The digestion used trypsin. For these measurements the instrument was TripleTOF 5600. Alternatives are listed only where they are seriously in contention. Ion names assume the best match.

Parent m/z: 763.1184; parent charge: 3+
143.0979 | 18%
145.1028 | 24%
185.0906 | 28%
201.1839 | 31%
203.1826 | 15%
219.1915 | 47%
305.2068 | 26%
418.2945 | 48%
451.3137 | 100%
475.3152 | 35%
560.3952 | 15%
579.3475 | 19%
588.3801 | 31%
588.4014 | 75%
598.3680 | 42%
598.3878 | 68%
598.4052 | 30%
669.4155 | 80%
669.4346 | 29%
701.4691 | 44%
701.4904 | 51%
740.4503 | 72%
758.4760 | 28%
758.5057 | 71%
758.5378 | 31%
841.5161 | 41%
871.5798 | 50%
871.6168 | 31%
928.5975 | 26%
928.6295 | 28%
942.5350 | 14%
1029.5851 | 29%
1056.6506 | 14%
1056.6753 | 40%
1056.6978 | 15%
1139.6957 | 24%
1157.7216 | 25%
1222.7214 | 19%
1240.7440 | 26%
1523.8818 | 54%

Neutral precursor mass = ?
Mass (neutral) 2286.333 Da, computed as (m/z − 1.00728) × 3.

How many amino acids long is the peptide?
Number of residues: 17.

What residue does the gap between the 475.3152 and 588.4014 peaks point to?
The interval measures 113.0862 and matches leucine or isoleucine (L/I), residue mass 113.0841.

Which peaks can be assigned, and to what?
m/z 418.29: b1
m/z 451.31: y1
m/z 475.32: b2
m/z 588.40: b3
m/z 598.39: y2
m/z 669.42: y3
m/z 701.49: b4
m/z 740.45: y4
m/z 758.51: b5
m/z 841.52: y5
m/z 871.58: b6
m/z 928.60: b7
m/z 1029.59: y7
m/z 1056.68: b8
m/z 1139.70: b9-H2O
m/z 1157.72: b9
m/z 1240.74: b10-H2O

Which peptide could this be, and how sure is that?
1) [+304.2054]-IGLIGLGQTTSTTAAFK[+304.2054], firm, 99%

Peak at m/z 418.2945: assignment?
m/z 418.2945 corresponds to b1, i.e. the first residue (I), charge 1+.

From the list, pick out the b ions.
b1, b2, b3, b4, b5, b6, b7, b8 and b9.

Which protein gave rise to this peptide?
Cytosol aminopeptidase domain-containing protein (Ahy_A01g001368, A0A445EN18), residues 150 to 166.

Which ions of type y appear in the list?
y1, y2, y3, y4, y5 and y7.